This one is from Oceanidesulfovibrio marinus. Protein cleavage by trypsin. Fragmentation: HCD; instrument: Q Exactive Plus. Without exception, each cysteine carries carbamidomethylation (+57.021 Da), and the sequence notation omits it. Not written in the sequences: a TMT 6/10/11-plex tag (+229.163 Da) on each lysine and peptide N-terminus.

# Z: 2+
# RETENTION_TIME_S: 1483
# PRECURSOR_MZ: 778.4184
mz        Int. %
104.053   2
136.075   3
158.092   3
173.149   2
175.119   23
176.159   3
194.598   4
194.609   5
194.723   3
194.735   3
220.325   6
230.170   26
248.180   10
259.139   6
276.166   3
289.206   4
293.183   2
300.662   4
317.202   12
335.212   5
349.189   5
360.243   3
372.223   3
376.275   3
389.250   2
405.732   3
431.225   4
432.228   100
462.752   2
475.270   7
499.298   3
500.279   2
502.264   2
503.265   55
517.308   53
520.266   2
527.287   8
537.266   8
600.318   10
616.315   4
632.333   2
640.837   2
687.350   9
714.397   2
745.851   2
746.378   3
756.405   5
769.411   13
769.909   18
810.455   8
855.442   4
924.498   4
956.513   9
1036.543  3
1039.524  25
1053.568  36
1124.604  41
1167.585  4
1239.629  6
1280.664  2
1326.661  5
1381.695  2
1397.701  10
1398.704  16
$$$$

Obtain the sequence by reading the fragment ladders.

Since the precursor at m/z 778.4184 has charge 2+, its neutral mass is 1554.822 Da.

y series, read from the C-terminus, beginning at water plus a proton (19.018):
y1 175.119: +156.101 = R
y2 276.166: +101.047 = T
y3 389.250: +113.084 = L/I
y4 517.308: +128.058 = Q
y5 632.333: +115.025 = D
y6 746.378: +114.045 = N
y8 956.513: +210.135 = a gap, perhaps L/I + P
y9 1053.568: +97.055 = P
y10 1124.604: +71.036 = A
y11 1239.629: +115.025 = D
From: last y ion; to: whole peptide (MH+); difference: 316.20 = S with the terminal +229.16

b-ion series, N-terminus onward, starting at 1.007 (a proton):
b1 317.202: +316.195 = S with the terminal +229.16
b2 432.228: +115.026 = D
b3 503.265: +71.037 = A
b4 600.318: +97.053 = P
b6 810.455: +210.137 = a gap, perhaps L/I + P
b7 924.498: +114.043 = N
b8 1039.524: +115.026 = D
b9 1167.585: +128.061 = Q
b10 1280.664: +113.079 = L/I
From the last b ion to the whole peptide (MH+ - H2O): 257.15 = a gap, perhaps R + T

Partial sequence: SDAP[210.137]NDQLTR. Each L may be isoleucine.

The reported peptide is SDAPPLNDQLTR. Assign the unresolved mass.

210.137 = PL (calculated 210.137)
Peptide mass: 1554.820 Da (calculated).

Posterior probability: 99%
Peak assignments: 158.092 -> y1-NH3 | 175.119 -> y1 | 230.170 -> tag ion | 259.139 -> y2-NH3 | 276.166 -> y2 | 289.206 -> a1 | 317.202 -> b1 | 372.223 -> y3-NH3 | 389.250 -> y3 | 432.228 -> b2 | 475.270 -> a3 | 499.298 -> y4-H2O | 500.279 -> y4-NH3 | 503.265 -> b3 | 517.308 -> y4 | 527.287 -> y9²⁺ | 537.266 -> internal PPLND | 600.318 -> b4 | 632.333 -> y5 | 746.378 -> y6 | 769.411 -> precursor-H2O²⁺ | 769.909 -> precursor-NH3²⁺ | 810.455 -> b6 | 924.498 -> b7 | 956.513 -> y8 | 1036.543 -> y9-NH3 | 1039.524 -> b8 | 1053.568 -> y9 | 1124.604 -> y10 | 1167.585 -> b9 | 1239.629 -> y11 | 1280.664 -> b10